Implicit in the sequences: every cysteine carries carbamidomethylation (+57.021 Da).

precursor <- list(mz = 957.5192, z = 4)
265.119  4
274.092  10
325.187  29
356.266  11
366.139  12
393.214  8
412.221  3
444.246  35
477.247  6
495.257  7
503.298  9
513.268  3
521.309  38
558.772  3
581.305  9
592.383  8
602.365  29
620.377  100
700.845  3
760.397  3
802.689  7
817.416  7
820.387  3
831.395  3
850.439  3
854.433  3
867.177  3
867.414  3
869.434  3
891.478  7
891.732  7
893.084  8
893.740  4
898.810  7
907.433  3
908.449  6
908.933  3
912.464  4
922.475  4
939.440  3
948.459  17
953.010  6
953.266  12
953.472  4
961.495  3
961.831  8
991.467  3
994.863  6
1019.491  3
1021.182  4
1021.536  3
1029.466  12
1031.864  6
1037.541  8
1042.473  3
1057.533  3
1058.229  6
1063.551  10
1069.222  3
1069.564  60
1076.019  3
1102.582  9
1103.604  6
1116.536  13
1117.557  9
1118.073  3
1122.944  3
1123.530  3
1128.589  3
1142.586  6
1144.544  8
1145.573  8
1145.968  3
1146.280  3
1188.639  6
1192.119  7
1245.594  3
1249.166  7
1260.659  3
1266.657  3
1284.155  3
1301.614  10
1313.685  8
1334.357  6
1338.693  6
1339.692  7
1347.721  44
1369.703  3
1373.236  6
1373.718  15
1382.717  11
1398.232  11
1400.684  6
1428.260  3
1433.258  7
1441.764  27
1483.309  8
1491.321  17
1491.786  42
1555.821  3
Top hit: YTKKVPQVSTPTLVEVSRNLGKVGSKCCKHPEAK isolated at M+1
Conf.: 0.90
Chemical formula: C166H281N49O50S2
Calculated monoisotopic mass: 3825.0393 Da
Matched intensity: 56%
Bonds covered: 15 of 33
Protein match: Albumin (ALB, P02768)
Location: 435-468
Measured neutral mass: 3826.048 Da (M+1 peak)
Order not fixed by the main ion series: Y1-T2, P6-V8, P11-L13, E15-K22, G24-K26, C28-K29, P31-K34
Fragment annotation: {"b2": 265.119, "internal-VPQ": 325.187, "internal-KKV": 356.266, "b3": 393.214, "internal-PQVS": 412.221, "y4": 444.246, "b4-H2O": 503.298, "internal-PQVST": 513.268, "b4": 521.309, "y5": 581.305, "a5": 592.383, "b5-H2O": 602.365, "b5": 620.377, "y12²⁺": 700.845, "y7": 869.434, "y24³⁺": 898.810, "precursor-NH3⁴⁺": 953.010, "precursor-NH3⁴⁺ M+1": 953.266, "y26³⁺": 961.495, "y26³⁺ M+1": 961.831, "y8": 1029.466, "y29³⁺": 1069.564, "y30³⁺": 1102.582, "y20²⁺": 1142.586, "y21²⁺": 1192.119, "y11": 1301.614, "y24-H2O²⁺": 1338.693, "y24²⁺": 1347.721, "y25²⁺": 1398.232, "y12": 1400.684, "y26-NH3²⁺": 1433.258, "y26²⁺": 1441.764}

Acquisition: Taxonomy: Homo sapiens. Conditions of this sample: strain: primary adipose-derived stem cells; medium: StemPro E8 serum- and albumin-free medium; time: 24 h preconditioning; method: nanoUPLC C18 reversed phase, Q Exactive Plus, positive mode, label-free. Protease used: trypsin. Tandem mass spectra were obtained by HCD.